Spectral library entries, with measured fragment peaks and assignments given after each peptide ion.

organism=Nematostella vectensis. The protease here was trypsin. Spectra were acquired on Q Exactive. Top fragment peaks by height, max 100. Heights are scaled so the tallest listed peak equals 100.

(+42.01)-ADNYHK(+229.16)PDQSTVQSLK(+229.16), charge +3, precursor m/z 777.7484
[230.169:100] <whole tag>
[1000.500:44] <b6>
[110.071:41] <immonium H>
[376.274:38] <y1>
[576.389:38] <y3>
[704.447:32] <y4>
[343.123:26] <b3>
[230.076:21] <internal-DN>
[1331.731:21] <y10>
[712.891:20]
[643.243:17] <b5>
[1688.985:17] <y11>
[489.357:16] <y2>
[386.258:15]
[140.046:15]
[803.514:14] <y5>
[1212.578:14] <b8>
[495.322:12] <internal-HK(+229.16)>
[506.185:12] <b4>
[341.144:11] <internal-PDQ>
[687.420:11] <y4-NH3>
[313.242:11]
[972.505:11] <a6>
[229.081:9] <b2>
[1510.702:9] <b11-H2O>
[330.268:9]
[298.102:9]
[686.436:9] <y4-H2O>
[904.562:8] <y6>
[114.055:8] <b1>
[1826.042:8] <y12>
[991.593:8] <y7>
[983.473:7] <b6-NH3>
[1340.635:7] <b9>
[1119.652:7] <y8>
[615.249:6] <a5>
[658.384:6] <internal-YHK(+229.16)>
[478.191:6] <a4>
[176.159:6]
[325.114:6] <b3-H2O>
[315.128:6] <a3>
[660.270:6]
[307.103:6]
[570.343:6] <internal-K(+229.16)PD>
[136.075:6] <immonium Y>
[707.400:5] <internal-HK(+229.16)PD>
[598.224:5]
[461.164:5]
[229.165:5]
[213.086:5] <internal-PD>
[1409.655:5] <b10-H2O>
[101.071:4] <immonium Q>
[511.212:4]
[1102.630:4] <y8-NH3>
[168.065:4]
[1427.667:4] <b10>
[1492.691:4]
[1528.713:4] <b11>
[523.316:3]
[428.175:3] <internal-PDQS>
[188.159:3]
[737.409:3]
[250.117:3]
[626.217:3] <b5-NH3>
[887.452:3]
[1609.771:3] <b12-H2O>
[493.201:3]
[348.117:3]
[491.748:3] <b6-H2O²⁺>
[158.134:3]
[164.046:3]
[454.332:3]
[505.315:3]
[266.077:3]
[248.165:3]
[2174.094:3]
[202.081:3] <internal-DN-CO>
[478.295:3]
[843.372:3]
[1531.862:3]
[610.280:2]
[772.426:2] <internal-NYHK(+229.16)>
[273.133:2] <internal-YH-CO>
[1234.677:2] <y9>
[301.128:2] <internal-YH>
[1313.721:2] <y10-H2O>
[1267.654:2]
[455.314:2] <internal-K(+229.16)P>
[182.057:2]
[410.164:2]
[230.112:2]
[351.198:2]
[173.128:2]
[2314.205:2]
[216.097:2] <internal-QS>
[150.054:2]
[1195.554:2] <b8-NH3>
[289.093:2]
[234.167:2]
[133.042:2]
Match probability: 99%